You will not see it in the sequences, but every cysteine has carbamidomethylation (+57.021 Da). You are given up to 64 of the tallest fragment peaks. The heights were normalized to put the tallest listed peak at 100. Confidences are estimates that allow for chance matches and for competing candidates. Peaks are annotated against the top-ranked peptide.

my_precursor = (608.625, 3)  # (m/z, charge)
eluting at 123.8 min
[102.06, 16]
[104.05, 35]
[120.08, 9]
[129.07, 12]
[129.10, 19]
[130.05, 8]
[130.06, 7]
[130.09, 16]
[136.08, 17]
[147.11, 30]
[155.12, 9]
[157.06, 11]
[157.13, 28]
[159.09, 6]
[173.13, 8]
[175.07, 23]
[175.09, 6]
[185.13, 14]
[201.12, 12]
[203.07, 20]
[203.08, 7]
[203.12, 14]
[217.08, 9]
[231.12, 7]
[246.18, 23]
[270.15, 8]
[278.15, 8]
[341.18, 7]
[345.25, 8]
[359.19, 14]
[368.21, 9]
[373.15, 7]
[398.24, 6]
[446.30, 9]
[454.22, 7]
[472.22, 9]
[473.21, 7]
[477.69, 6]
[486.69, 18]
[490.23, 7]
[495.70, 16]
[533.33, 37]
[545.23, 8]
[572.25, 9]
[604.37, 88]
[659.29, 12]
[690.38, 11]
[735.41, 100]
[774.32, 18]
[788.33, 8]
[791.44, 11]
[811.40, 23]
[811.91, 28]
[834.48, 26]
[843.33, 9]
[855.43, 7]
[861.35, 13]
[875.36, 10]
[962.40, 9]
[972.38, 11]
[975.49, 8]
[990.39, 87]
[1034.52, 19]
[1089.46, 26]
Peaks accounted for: y1 +K = 147.11, y2 +V = 246.18, y3 +V = 345.25, y3 2+ = 173.13, y4 +T = 446.30, y5 +S = 533.33, y6 +A = 604.37, y7 +M = 735.41, y7 2+ = 368.21, y8 +V = 834.48, y15 2+ = 811.40, b2 +N[Deamidated]S = 203.07, b5 +GGR = 473.21, b6 +W = 659.29, b7 +D = 774.32, b8 +S = 861.35, b9 +E = 990.39, b9 2+ = 495.70, b10 +V = 1089.46, b10 2+ = 545.23, y1-H2O = 129.10, y1-NH3 = 130.09, b8-H2O = 843.33, b9-H2O = 972.38, b9-H2O 2+ = 486.69, a2 = 175.07, a9 = 962.40, int(MA-CO) = 175.09, int(TV) = 201.12, int(MA) = 203.08, int(VM-CO) = 203.12, int(SE) = 217.08, int(VM) = 231.12, int(ASTV) = 359.19, E immonium = 102.06, M immonium = 104.05, W immonium = 159.09, y15 2+ 13C = 811.91
First choice: N[Deamidated]SGGRWDSEVMASTVVK (99%)
Theoretical neutral mass: 1822.8520 Da
Matched intensity: 76%
Cleavages seen: 13 of 16
Protein match: NAD(P)H-hydrate epimerase (NAXE, Q8NCW5)
Protein positions: 42-58
Neutral mass: 1822.853 Da
Residues the ladder does not order: N1-S2, G3-R5

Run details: Biological source: Homo sapiens. The sample: material: colorectal tissue, microdissected cells (FFPE); clinical group: adenoma. Ions fragmented via HCD.